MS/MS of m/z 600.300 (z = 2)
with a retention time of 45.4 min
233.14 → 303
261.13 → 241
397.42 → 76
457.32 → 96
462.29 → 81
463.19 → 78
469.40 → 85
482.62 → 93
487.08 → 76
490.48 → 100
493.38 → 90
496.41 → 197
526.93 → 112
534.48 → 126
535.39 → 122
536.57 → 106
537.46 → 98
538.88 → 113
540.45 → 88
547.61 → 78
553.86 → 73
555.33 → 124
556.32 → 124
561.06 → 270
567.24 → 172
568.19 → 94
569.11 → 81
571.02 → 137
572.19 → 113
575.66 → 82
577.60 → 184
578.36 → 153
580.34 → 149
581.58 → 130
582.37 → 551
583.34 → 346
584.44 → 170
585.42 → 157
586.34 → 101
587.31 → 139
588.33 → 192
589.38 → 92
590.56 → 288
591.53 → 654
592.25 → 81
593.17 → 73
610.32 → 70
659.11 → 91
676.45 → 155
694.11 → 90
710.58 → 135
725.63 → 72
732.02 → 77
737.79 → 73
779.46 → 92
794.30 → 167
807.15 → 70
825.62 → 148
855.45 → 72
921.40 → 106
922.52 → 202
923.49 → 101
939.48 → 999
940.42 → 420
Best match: FIDNTIDYAK
Confidence: highly likely, 95%
Alternative assignments: none in contention
Mods: none | Chemical formula: C55H82N12O18 | Share of listed intensity explained: 35% | Cleavages seen: 4 of 9 | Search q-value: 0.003
Peak labels:
233.14,a(2)
261.13,b(2)
462.29,a(4)
490.48,b(4)
496.41,y(4)
526.93,y(9)++
591.53,prec-H2O++
710.58,y(6)
922.52,y(8)-NH3
923.49,y(8)-NH3 isotope
939.48,y(8)
940.42,y(8) isotope

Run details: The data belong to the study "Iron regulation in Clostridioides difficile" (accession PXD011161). This sample is of Clostridioides difficile 050-P50-2011 origin. Recorded for this sample: material: cells (cytoplasmic proteome); genotype: wild type; treatment: low iron; dose: 0.2 µM iron; time: exponential growth phase; medium: Clostridium difficile minimal medium (CDMM). The digestion used trypsin. For these measurements the instrument was LTQ Orbitrap Elite and fragmentation was done by CID. Fragment tolerance: 0.5 m/z.